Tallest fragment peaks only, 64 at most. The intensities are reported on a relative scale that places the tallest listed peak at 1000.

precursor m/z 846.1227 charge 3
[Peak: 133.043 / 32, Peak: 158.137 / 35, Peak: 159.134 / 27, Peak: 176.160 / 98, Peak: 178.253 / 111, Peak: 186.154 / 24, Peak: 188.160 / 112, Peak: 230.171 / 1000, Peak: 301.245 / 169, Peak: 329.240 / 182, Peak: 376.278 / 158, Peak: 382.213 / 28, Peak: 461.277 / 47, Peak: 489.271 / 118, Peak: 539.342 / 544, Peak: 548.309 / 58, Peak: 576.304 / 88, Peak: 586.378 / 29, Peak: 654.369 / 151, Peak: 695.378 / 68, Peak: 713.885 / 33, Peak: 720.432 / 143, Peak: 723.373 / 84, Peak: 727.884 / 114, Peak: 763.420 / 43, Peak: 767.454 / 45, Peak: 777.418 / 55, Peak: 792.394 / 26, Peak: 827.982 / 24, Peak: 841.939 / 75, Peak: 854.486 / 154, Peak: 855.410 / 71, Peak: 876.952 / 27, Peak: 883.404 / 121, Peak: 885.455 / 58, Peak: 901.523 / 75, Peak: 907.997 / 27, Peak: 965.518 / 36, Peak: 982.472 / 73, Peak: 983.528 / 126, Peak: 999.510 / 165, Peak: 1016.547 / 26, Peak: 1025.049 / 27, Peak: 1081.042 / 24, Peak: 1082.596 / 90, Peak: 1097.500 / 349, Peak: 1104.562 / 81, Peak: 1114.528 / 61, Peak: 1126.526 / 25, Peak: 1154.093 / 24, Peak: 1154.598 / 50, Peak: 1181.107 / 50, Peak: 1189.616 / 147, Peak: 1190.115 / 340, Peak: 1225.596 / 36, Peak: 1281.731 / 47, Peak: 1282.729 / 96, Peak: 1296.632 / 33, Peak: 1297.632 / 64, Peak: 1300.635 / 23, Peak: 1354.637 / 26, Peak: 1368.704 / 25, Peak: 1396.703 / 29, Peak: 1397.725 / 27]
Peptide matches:
1. (tmt)-VC(cam)SFC(cam)VDK(tmt)VESIDYK(tmt) (0.99)
Modified residues: a TMT 6/10/11-plex tag on the N-terminus, carbamidomethylation on C2, carbamidomethylation on C5, a TMT 6/10/11-plex tag on K8 and a TMT 6/10/11-plex tag on K15 | Chemical formula: C104[13C]12H185N22[15N]3O33S2 | Theoretical neutral mass: 2535.3322 Da | Bond coverage: 14 of 14 | From protein: Small ribosomal subunit protein bS18 (rpsR, Q24MB9) | Position in protein: 13-27 | Residues the ladder does not order: none
What each peak is:
133.043,C(cam) immonium
230.171,intact tag
301.245,a1
329.240,b1
376.278,y1
461.277,a2
489.271,b2
539.342,y2
548.309,a3
576.304,b3
586.378,internal K(tmt)VE
654.369,y3
695.378,a4
720.432,y8++
723.373,b4
727.884,b8++
767.454,y4
777.418,b9++
841.939,b10++
854.486,y5
855.410,a5
883.404,b5
885.455,b11++
965.518,y6-H2O
982.472,b6
983.528,y6
999.510,b13++
1081.042,b14++
1082.596,y7
1097.500,b7
1104.562,y14++

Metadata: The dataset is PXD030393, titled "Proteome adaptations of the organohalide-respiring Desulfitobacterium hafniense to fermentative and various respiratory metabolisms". The sample derives from Desulfitobacterium hafniense DCB-2. Proteins were subjected to digestion with trypsin. The measurements used Orbitrap Fusion Lumos as the mass spectrometer and HCD for fragmentation.